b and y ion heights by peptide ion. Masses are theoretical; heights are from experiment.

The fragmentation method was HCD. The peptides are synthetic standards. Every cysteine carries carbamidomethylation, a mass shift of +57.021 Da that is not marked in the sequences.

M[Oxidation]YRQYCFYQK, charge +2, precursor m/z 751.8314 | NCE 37
* 147.11: 926 = y1+
* 275.17: 418 = y2+
* 311.11: 54 = b2+
* 379.67: 200 = b5++
* 438.23: 400 = y3+
* 459.68: 272 = b6++
* 467.21: 200 = b3+
* 585.30: 109 = y4+
* 595.27: 272 = b4+
* 678.31: 182 = y9++
* 745.33: 54 = y5+
* 758.33: 781 = b5+
* 908.40: 54 = y6+
* 918.36: 999 = b6+
* 1065.43: 836 = b7+
* 1228.49: 272 = b8+

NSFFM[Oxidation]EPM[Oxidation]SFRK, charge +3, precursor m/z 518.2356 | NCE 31
* 147.11: 100 = y1+
* 202.08: 350 = b2+
* 269.16: 40 = y4++
* 303.21: 60 = y2+
* 349.15: 160 = b3+
* 391.20: 559 = y6++
* 450.28: 60 = y3+
* 455.73: 60 = y7++
* 529.24: 599 = y8++
* 537.31: 230 = y4+
* 602.78: 999 = y9++
* 676.31: 360 = y10++
* 719.83: 160 = y11++
* 781.40: 639 = y6+
* 910.45: 200 = y7+
* 1057.48: 70 = y8+
* 1204.55: 10 = y9+

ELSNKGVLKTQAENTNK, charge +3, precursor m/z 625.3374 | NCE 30
* 147.11: 170 = y1+
* 243.13: 150 = b2+
* 261.16: 180 = y2+
* 330.17: 20 = b3+
* 362.20: 130 = y3+
* 444.21: 30 = b4+
* 453.22: 90 = y8++
* 517.27: 30 = y9++
* 535.81: 40 = b10++
* 573.81: 30 = y10++
* 599.84: 40 = b11++
* 605.29: 400 = y5+
* 651.85: 60 = y12++
* 676.33: 999 = y6+
* 699.88: 30 = b13++
* 772.92: 120 = y14++
* 804.38: 500 = y7+
* 807.43: 90 = b15++
* 816.44: 480 = y15++
* 872.98: 40 = y16++
* 905.43: 809 = y8+
* 969.57: 80 = b9+

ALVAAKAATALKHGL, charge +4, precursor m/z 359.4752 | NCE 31
* 132.10: 90 = y1+
* 185.13: 330 = b2+
* 189.12: 100 = y2+
* 284.18: 70 = y5++
* 319.70: 50 = y6++
* 326.18: 999 = y3+
* 337.21: 20 = y10+++
* 355.23: 30 = b4+
* 360.89: 60 = y11+++
* 370.23: 70 = y7++
* 384.57: 190 = y12+++
* 405.75: 50 = y8++
* 417.59: 100 = y13+++
* 441.26: 140 = y9++
* 454.28: 310 = y4+
* 455.29: 100 = y14+++
* 505.31: 380 = y10++
* 540.83: 300 = y11++
* 567.36: 340 = y5+
* 576.35: 619 = y12++
* 625.40: 10 = b7+
* 625.88: 90 = y13++
* 638.40: 210 = y6+
* 739.45: 250 = y7+
* 810.48: 320 = y8+
* 881.52: 440 = y9+
* 1009.62: 20 = y10+

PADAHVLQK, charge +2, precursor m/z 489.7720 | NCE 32
* 147.11: 609 = y1+
* 169.10: 400 = b2+
* 246.61: 220 = b5++
* 275.17: 260 = y2+
* 284.12: 529 = b3+
* 296.15: 320 = b6++
* 312.70: 50 = y5++
* 348.21: 100 = y6++
* 352.69: 130 = b7++
* 355.16: 190 = b4+
* 388.26: 420 = y3+
* 405.73: 110 = y7++
* 416.72: 120 = b8++
* 441.25: 270 = y8++
* 487.32: 320 = y4+
* 492.22: 999 = b5+
* 591.29: 699 = b6+
* 624.38: 340 = y5+
* 695.42: 350 = y6+
* 704.37: 380 = b7+
* 810.45: 729 = y7+
* 832.43: 110 = b8+
* 881.48: 789 = y8+